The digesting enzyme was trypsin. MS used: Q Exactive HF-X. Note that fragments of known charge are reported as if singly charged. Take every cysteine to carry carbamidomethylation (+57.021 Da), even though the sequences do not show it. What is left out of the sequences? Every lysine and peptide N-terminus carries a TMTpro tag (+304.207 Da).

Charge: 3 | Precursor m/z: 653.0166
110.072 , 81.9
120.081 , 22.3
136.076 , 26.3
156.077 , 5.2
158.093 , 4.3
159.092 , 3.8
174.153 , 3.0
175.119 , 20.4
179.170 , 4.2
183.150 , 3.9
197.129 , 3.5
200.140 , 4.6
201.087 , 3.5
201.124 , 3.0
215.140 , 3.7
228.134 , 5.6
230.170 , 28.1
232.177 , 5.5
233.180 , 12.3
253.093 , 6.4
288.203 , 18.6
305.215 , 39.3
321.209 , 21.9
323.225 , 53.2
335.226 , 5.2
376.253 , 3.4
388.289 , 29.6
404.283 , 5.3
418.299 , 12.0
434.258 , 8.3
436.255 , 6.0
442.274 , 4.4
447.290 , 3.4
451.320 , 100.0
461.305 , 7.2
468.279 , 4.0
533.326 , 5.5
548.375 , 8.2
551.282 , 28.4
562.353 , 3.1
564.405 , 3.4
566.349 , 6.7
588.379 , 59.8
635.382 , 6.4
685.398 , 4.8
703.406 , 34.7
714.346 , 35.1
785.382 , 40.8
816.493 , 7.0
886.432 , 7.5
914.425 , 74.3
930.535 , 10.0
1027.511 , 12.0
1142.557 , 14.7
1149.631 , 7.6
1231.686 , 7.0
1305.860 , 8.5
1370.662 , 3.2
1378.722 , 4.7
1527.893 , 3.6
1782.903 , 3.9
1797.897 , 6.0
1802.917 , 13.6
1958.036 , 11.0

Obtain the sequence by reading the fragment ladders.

Charge 3+ and m/z 653.0166 put the neutral mass of the precursor at 1956.028 Da.

y ladder from the C-terminus, baseline water + proton = 19.018:
y1 451.320: +432.302 = K(+304.21)
y2 588.379: +137.059 = H
y3 703.406: +115.027 = D
y4 816.493: +113.087 = L/I
y5 930.535: +114.042 = N
Remainder from the last y ion to MH+: 1026.50 = residues not identified by this step

The b-ion series, read from the N-terminus, with a start of 1.007 (one proton):
b1 436.255: +435.248 = M with the terminal +304.21
b2 551.282: +115.027 = D
b3 714.346: +163.064 = Y
b4 785.382: +71.036 = A
b5 914.425: +129.043 = E
b6 1027.511: +113.086 = L/I

The match is the peptide MDYAEINIDHK. Its calculated mass is 1956.027 Da. These steps cannot tell L from I.

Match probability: 99%
Annotated peaks:
451.320: y1
588.379: y2
703.406: y3
816.493: y4
930.535: y5
436.255: b1
551.282: b2
714.346: b3
785.382: b4
914.425: b5
1027.511: b6
685.398: y3-18
886.432: a5
200.140: int IN-28
201.087: int AE
228.134: int IN
253.093: int DH
110.072: imm. H
136.076: imm. Y
305.215: intact tag